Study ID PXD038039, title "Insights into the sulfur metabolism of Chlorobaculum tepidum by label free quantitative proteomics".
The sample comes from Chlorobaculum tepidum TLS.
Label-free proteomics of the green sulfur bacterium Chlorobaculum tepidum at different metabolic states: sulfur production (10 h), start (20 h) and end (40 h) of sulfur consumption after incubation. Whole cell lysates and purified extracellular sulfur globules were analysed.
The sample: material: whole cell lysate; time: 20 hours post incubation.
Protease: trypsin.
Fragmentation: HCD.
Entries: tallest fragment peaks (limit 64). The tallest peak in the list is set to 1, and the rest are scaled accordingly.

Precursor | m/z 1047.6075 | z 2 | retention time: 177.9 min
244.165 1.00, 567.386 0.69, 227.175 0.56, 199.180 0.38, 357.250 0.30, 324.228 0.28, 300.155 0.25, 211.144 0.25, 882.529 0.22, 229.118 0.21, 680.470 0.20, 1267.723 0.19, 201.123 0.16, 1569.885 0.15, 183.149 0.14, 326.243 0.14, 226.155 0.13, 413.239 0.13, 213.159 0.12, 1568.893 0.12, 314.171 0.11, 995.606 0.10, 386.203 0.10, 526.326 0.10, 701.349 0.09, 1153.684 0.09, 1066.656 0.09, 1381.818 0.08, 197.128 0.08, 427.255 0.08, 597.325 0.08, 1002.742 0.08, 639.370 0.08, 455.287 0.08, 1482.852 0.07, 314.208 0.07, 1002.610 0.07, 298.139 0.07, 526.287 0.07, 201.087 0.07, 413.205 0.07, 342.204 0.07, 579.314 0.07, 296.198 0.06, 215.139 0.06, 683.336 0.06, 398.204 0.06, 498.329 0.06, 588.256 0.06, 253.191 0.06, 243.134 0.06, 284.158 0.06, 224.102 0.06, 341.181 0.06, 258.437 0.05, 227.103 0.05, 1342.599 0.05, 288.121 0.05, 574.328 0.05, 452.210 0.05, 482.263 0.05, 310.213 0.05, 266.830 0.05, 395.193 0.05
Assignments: 244.165 (y2+ +PK), 357.250 (y3+ +L), 567.386 (y5+ +PI), 680.470 (y6+ +L), 882.529 (y8+ +SD), 995.606 (y9+ +I), 1066.656 (y10+ +A), 1153.684 (y11+ +S), 1267.723 (y12+ +N), 1568.893 (y15+ +STL), 227.175 (b2+ +LL), 326.243 (b3+ +V), 455.287 (b4+ +E), 526.326 (b5+ +A), 226.155 (y2-H2O+), 199.180 (a2+), 498.329 (a5+), 183.149 (LP-CO internal), 197.128 (TL-H2O internal), 201.087 (EA internal), 201.123 (IS internal), 211.144 (LP internal), 213.159 (LV internal), 215.139 (TL internal), 229.118 (VE internal), 288.121 (EAS internal), 300.155 (VEA internal), 324.228 (LPI internal), 342.204 (LVE internal), 386.203 (LNSA internal), 413.205 (SDLP internal), 413.239 (LVEA internal), 1569.885 (y15+ 13C)
Peptide call: LLVEASTLNSAISDLPILPK
How sure: 0.99
Other possibilities: none close
PTMs: none
Monoisotopic mass: 2093.1984 Da
Matched intensity: 77%
Bond coverage: 13 of 19
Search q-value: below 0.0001
Taxon: Chlorobaculum tepidum
Order not shown by the fragments: S6-L8, S13-D14, P16-I17, P19-K20